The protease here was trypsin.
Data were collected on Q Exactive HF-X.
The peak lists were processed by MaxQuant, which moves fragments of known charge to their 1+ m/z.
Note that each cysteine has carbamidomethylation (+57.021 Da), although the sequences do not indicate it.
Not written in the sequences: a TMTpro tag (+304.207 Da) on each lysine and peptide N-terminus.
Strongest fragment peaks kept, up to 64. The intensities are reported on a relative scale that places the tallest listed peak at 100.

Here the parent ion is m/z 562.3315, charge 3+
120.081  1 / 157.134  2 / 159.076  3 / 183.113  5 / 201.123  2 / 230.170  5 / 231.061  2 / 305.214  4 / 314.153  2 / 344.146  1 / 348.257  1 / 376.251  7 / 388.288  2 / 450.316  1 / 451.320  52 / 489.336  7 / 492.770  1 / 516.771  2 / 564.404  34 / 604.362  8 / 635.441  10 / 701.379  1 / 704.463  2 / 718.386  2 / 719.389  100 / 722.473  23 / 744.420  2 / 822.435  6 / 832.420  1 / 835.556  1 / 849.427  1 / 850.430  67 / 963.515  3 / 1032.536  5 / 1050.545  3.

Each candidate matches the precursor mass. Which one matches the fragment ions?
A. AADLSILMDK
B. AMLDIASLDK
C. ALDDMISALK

Best fit: C
Matched b and y ions by option: 2 for A, 2 for B and 12 for C.

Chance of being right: 0.99
Fragment matches: 451.320: y1, 564.404: y2, 635.441: y3, 722.473: y4, 835.556: y5, 376.251: b1, 489.336: b2, 604.362: b3, 719.389: b4, 850.430: b5, 963.515: b6, 1050.545: b7, 704.463: y4-H2O, 701.379: b4-H2O, 832.420: b5-H2O, 1032.536: b7-H2O, 348.257: a1, 822.435: a5, 159.076: int. SA, 183.113: int. IS-H2O, 201.123: int. IS, 231.061: int. DD, 344.146: int. LDD, 305.214: intact tag